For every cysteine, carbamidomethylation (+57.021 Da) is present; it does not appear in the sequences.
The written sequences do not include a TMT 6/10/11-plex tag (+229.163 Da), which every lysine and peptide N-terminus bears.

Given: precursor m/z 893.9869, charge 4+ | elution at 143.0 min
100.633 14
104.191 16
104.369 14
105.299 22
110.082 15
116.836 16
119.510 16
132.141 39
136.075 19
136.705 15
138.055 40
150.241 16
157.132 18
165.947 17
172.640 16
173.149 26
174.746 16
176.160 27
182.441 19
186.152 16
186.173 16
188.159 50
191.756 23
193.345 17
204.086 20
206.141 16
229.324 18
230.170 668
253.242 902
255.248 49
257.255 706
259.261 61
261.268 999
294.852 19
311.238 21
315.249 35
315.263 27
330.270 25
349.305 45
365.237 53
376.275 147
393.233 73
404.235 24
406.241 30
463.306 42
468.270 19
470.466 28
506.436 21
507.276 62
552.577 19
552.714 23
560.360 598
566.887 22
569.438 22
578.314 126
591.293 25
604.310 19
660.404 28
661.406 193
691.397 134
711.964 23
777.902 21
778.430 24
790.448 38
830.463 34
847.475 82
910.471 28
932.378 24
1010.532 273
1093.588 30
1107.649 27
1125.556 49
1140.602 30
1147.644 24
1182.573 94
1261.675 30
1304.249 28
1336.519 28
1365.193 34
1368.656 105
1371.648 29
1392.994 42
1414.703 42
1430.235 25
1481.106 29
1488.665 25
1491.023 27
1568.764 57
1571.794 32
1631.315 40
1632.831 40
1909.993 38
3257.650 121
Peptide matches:
1. YNALSDKLEQNLKGEGDYGETPSK - 0.99
PTMs: only the fixed ones
Molecular formula: C146[13C]16H258N34[15N]4O51
Monoisotopic mass: 3571.9181 Da
Precursor error: +0.1 ppm
Backbone bonds with an ion: 15 of 23
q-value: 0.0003
Taxon: Mytilus galloprovincialis
Residues the ladder does not order: D6-K13, G14-E15
Annotation: {"imm Y": 136.075, "tag ion": 230.170, "a1": 365.237, "y1": 376.275, "b1": 393.233, "y2": 463.306, "b2": 507.276, "y3": 560.360, "b3": 578.314, "y4": 661.406, "b4": 691.397, "b5": 778.430, "y5": 790.448, "y6": 847.475, "y7": 1010.532, "y8": 1125.556, "y9": 1182.573, "y11": 1368.656}

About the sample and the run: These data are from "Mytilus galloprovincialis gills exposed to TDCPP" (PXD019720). The sample derives from Mytilus galloprovincialis. Experimental condition: run type: fraction series; material: gills; mixed conditions: control, solvent control (acetone) and TDCPP 10 µg/L at 7 and 28 days; extract: high pH reversed-phase peptide fraction; fraction: fraction 6. Protease used: trypsin. The instrument in this experiment was LTQ Orbitrap Elite.